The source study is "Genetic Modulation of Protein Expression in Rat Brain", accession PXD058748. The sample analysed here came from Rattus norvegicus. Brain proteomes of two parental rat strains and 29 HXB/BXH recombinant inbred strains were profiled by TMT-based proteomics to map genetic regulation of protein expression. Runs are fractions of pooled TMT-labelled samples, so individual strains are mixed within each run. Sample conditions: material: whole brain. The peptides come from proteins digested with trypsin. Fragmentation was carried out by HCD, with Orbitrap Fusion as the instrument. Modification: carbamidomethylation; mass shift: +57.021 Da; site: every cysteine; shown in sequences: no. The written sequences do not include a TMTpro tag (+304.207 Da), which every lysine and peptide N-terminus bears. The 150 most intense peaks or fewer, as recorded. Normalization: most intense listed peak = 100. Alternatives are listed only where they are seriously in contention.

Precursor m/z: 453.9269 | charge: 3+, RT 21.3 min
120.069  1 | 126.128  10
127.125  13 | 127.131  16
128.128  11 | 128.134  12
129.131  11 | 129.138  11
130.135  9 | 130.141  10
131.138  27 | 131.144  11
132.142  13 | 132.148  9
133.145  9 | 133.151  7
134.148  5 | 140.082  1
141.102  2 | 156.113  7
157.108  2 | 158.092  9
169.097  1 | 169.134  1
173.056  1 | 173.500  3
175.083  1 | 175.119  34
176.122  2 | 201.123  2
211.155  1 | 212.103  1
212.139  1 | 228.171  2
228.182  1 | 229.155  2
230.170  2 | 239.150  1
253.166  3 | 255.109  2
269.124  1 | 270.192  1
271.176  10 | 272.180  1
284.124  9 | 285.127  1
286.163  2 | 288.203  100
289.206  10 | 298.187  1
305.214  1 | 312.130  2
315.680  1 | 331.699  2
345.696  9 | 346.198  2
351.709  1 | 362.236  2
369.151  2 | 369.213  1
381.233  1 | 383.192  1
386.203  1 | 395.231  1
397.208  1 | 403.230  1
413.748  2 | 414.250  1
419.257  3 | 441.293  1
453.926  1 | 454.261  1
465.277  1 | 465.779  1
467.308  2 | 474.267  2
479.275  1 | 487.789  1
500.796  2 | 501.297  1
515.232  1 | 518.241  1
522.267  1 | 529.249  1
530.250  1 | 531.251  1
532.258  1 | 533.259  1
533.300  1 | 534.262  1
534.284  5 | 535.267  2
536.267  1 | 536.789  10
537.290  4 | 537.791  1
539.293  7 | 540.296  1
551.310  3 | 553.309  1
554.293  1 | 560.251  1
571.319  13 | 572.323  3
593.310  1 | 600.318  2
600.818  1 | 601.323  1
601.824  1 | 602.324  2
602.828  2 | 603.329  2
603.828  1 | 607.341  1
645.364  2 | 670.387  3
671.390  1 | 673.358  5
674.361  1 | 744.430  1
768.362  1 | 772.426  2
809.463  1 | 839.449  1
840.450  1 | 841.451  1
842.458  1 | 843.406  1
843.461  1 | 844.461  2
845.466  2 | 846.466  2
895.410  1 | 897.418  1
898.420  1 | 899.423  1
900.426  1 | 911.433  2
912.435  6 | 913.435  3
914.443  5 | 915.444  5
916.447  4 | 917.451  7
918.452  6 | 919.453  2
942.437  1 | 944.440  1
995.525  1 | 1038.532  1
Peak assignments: 175.119 [y1]; 288.203 [y2]; 403.230 [y3]; 474.267 [y4]; 571.319 [y5]; 286.163 [y5^2+]; 670.387 [y6]; 413.748 [y7^2+]; 362.236 [b1]; 419.257 [b2]; 534.284 [b3]; 345.696 [b4^2+]; 395.231 [b5^2+]; 479.275 [b7^2+]; 536.789 [b8^2+]; 157.108 [y1-H2O]; 158.092 [y1-NH3]; 270.192 [y2-H2O]; 271.176 [y2-NH3]; 386.203 [y3-NH3]; 553.309 [y5-H2O]; 554.293 [y5-NH3]; 809.463 [y7-NH3]; 673.358 [b4-NH3]; 772.426 [b5-NH3]; 453.926 [prec^3+]; 141.102 [int. PA-CO]; 169.097 [int. PA]; 173.056 [int. GD]; 284.124 [int. PAD]; 383.192 [int. VPAD]; 397.208 [int. PADL]; 305.214 [tag ion]; 126.128 [tag reporter]; 127.125 [tag reporter]; 127.131 [tag reporter]; 128.128 [tag reporter]; 128.134 [tag reporter]; 129.131 [tag reporter]; 129.138 [tag reporter]; 130.135 [tag reporter]; 130.141 [tag reporter]; 131.138 [tag reporter]; 131.144 [tag reporter]; 132.142 [tag reporter]; 132.148 [tag reporter]; 133.145 [tag reporter]; 133.151 [tag reporter]; 134.148 [tag reporter]; 176.122 [y1 13C]; 272.180 [y2-NH3 13C]; 285.127 [int. PAD 13C]; 289.206 [y2 13C]; 346.198 [b4^2+ 13C]; 414.250 [y7^2+ 13C]; 454.261 [prec^3+ 13C]; 537.290 [b8^2+ 13C]; 537.791 [b8^2+ 13C2]; 572.323 [y5 13C]; 671.390 [y6 13C]; 674.361 [b4-NH3 13C]
Proposed sequence: GGDRVPADLR
ID confidence: 70%
Could also be: GGDRVPADIR, probability 30%
The sequence fits with Ile and with Leu.